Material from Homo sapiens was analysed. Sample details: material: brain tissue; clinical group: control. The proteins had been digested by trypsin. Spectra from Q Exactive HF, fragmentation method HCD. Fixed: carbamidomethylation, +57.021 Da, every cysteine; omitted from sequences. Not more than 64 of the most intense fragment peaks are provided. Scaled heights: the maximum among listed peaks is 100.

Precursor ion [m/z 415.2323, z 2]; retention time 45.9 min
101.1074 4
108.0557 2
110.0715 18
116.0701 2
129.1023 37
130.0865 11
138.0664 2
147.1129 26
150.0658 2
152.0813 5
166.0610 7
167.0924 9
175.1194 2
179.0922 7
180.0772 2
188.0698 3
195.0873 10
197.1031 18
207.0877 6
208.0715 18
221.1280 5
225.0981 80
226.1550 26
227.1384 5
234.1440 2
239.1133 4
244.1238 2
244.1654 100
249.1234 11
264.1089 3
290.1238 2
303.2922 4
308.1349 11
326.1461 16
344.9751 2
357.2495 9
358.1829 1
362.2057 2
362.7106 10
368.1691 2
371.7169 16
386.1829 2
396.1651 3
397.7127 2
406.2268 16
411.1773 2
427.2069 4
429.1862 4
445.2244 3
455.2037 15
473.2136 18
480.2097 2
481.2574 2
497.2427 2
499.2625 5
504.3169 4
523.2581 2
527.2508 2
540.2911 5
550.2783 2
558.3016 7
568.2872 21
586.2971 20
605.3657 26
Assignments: {"147.1129": "y1", "244.1654": "y2", "357.2495": "y3", "504.3169": "y4", "605.3657": "y5", "371.7169": "y6++", "225.0981": "b2", "326.1461": "b3", "473.2136": "b4", "586.2971": "b5", "129.1023": "y1-H2O", "130.0865": "y1-NH3", "226.1550": "y2-H2O", "227.1384": "y2-NH3", "362.7106": "y6-H2O++", "207.0877": "b2-H2O", "308.1349": "b3-H2O", "455.2037": "b4-H2O", "568.2872": "b5-H2O", "197.1031": "a2", "558.3016": "a5", "406.2268": "prec-H2O++", "221.1280": "internal TF-CO", "239.1133": "internal HT", "249.1234": "internal TF", "362.2057": "internal TFL", "368.1691": "internal HTF-H2O", "386.1829": "internal HTF", "499.2625": "internal HTFL", "101.1074": "K immonium", "110.0715": "H immonium"}
Putative peptide: SHTFLPK [0.99]
Modifications: none; Calculated monoisotopic mass: 828.4494 Da; Precursor error: +0.8 ppm; Precursor neutral mass: 828.450 Da; Order not fixed by the main ion series: none